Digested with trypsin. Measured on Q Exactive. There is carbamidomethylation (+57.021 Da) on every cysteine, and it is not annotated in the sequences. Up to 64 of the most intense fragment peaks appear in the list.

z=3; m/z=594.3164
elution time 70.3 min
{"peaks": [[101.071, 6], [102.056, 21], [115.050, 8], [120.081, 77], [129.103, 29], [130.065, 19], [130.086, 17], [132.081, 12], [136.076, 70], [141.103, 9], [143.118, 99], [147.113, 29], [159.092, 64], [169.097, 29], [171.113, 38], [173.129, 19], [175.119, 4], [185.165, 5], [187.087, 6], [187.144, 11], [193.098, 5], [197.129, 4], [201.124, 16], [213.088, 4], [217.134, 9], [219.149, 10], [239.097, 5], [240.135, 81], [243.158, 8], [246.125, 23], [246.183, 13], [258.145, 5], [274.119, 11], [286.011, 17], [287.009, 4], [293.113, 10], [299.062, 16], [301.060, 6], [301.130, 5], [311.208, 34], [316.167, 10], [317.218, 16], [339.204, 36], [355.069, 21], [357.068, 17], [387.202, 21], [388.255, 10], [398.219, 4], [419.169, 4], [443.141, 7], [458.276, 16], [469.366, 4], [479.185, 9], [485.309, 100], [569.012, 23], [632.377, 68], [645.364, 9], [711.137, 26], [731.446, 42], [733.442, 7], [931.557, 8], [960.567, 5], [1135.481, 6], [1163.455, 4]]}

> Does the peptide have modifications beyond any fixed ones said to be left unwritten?
Modifications to report: none.

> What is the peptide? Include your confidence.
AVSWGGYESLVFPAAVK
ID confidence: confident, 99%

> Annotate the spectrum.
485.309 y5, 143.118 a2, 240.135 b3-H2O, 120.081 imm. F, 136.076 imm. Y, 632.377 y6, 159.092 imm. W, 731.446 y7, 171.113 b2, 339.204 internal PAAV, 169.097 internal PA, 147.113 y1, 129.103 y1-H2O, 246.125 internal SW-CO, 387.202 internal FPAA, 102.056 imm. E, 173.129 internal SL-CO, 130.086 y1-NH3, 201.124 internal SL, 317.218 y3, 246.183 y2, 274.119 internal SW, 388.255 y4, 293.113 internal YE, 316.167 internal FPA, 141.103 internal PA-CO, 243.158 y5 2+, 115.050 internal GG, 931.557 y9, 258.145 b3, 301.130 internal WGG